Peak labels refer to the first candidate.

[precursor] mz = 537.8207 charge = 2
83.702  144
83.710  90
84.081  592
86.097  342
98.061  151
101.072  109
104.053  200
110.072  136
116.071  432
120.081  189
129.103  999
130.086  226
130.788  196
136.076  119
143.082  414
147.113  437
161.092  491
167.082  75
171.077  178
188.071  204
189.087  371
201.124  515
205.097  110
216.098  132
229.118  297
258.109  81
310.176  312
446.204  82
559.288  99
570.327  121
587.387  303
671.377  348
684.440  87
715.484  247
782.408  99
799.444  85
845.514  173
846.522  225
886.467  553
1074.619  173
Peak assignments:
imm. K-NH3 84.081
imm. L/I 86.097
imm. Q 101.072
imm. M 104.053
y1-H2O 129.103
y1-NH3 130.086
y1 147.113
a2 201.124
b2 229.118
b5 559.288
y5 587.387
y6 715.484
y7 846.522
Proposed sequence: DLMKALQKK
Match probability: 99%
Mods: none
Theoretical neutral mass: 1073.6267 Da
Intensity explained: 45%
Bond coverage: 5 of 8
From protein: Amyloid beta A4 precursor protein-binding family B member 1-interacting protein (APBB1IP, Q7Z5R6)
Protein positions: 653-661
Observed mass: 1073.627 Da
Residues the ladder does not order: D1-L2, L6-K8

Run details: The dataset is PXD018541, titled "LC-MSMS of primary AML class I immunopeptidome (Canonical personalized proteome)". Sample organism: Homo sapiens. No digest: the peptides were measured without adding a protease. The instrument in this experiment was Q Exactive HF.